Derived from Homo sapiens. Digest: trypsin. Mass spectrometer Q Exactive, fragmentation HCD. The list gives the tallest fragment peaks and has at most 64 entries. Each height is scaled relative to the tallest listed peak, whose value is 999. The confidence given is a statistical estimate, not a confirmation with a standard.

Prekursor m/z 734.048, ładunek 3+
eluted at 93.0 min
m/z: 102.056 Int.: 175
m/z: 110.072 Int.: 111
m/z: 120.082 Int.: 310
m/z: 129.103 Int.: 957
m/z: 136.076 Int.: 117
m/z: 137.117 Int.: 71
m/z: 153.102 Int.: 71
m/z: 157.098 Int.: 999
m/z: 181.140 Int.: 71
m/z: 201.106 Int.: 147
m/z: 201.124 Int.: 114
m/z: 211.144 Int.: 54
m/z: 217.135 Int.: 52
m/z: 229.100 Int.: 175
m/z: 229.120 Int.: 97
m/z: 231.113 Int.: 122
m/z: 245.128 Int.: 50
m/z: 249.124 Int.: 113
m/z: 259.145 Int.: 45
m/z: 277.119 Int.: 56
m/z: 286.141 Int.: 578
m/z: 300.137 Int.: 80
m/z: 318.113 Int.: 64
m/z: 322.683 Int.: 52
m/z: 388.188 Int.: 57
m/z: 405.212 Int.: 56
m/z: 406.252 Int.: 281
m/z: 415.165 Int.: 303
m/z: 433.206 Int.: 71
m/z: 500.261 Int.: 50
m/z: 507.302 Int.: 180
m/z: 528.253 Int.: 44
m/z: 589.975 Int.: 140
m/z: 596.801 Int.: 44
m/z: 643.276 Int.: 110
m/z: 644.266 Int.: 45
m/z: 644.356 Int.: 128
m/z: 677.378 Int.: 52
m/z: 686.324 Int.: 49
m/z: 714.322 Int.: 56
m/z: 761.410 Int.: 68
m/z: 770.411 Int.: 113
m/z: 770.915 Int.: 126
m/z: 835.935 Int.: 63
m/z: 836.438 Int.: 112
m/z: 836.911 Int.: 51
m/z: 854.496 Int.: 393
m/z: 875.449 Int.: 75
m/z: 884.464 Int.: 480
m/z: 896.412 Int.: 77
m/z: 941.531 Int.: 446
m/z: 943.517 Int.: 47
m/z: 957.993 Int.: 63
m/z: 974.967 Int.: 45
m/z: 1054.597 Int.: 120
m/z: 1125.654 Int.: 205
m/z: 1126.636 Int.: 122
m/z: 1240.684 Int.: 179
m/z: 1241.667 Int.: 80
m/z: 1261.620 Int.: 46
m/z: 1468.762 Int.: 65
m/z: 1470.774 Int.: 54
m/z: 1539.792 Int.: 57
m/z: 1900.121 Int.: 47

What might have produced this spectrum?
GVEFPMADLDALSPIHTPQR[Label:13C(6)]
ID confidence: very strong

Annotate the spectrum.
immonium E: 102.056
immonium H: 110.072
immonium F: 120.082
a2: 129.103
b2: 157.098
y1: 181.140
PM-CO internal: 201.106
LS internal: 201.124
PI internal: 211.144
FP-CO internal: 217.135
PM internal: 229.100
VE internal: 229.120
FP internal: 245.128
EF-CO internal: 249.124
EF internal: 277.119
b3: 286.141
PMA internal: 300.137
MAD internal: 318.113
y5^2: 322.683
a4: 405.212
y3: 406.252
PMAD internal: 415.165
b4: 433.206
y4: 507.302
PMADL internal: 528.253
PMADLD internal: 643.276
y5: 644.356
y12^2: 677.378
b7-H2O: 714.322
y14-H2O^2: 761.410
y14^2: 770.411
y14^2 isotope: 770.915
y15^2: 835.935
y15^2 isotope: 836.438
y7: 854.496
y16-H2O^2: 875.449
y16^2: 884.464
y8: 941.531
y17^2: 957.993
y9: 1054.597
y10: 1125.654
y11: 1240.684
y13: 1468.762
y14: 1539.792

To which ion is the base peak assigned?
m/z: 157.098 | Ion: b2 | Description: the first 2 residues (GV), charge 1+

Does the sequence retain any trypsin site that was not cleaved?
There are none.

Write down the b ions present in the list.
b2, b3 and b4.